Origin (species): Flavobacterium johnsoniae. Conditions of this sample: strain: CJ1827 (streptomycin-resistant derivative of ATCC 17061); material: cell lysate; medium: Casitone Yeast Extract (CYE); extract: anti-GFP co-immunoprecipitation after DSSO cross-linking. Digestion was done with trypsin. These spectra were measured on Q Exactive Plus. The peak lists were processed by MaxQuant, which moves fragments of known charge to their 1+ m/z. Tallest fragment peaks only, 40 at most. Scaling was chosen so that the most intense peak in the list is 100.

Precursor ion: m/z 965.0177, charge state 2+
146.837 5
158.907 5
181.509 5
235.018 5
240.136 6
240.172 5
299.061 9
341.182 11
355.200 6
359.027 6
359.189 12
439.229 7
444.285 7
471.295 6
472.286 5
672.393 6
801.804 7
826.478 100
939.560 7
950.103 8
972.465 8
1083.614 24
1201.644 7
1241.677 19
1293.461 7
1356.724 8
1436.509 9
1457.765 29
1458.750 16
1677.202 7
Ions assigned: y8 at 826.478; y15 at 1457.765; y11 at 1083.614; y13 at 1241.677; b4 at 359.189; b4-H2O at 341.182; y14 at 1356.724; b11-H2O at 972.465; internal PGANV at 439.229; y9 at 939.560; y6 at 672.393; b3-H2O at 240.136; internal GSLP at 355.200; b5 at 472.286
First choice: VTGTITDGTGSLPGANVQIK
Chance of being right: 0.90
Mods: none | Chemical formula: C82H141N23O30 | Theoretical neutral mass: 1928.0215 Da | Precursor mass error: -0.3 ppm | Matched intensity: 69% | Backbone bonds with an ion: 8 of 19 | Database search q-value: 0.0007 | Order taken from the database: V1-T4, G8-T9, G10-S11, P13-G14, A15-K20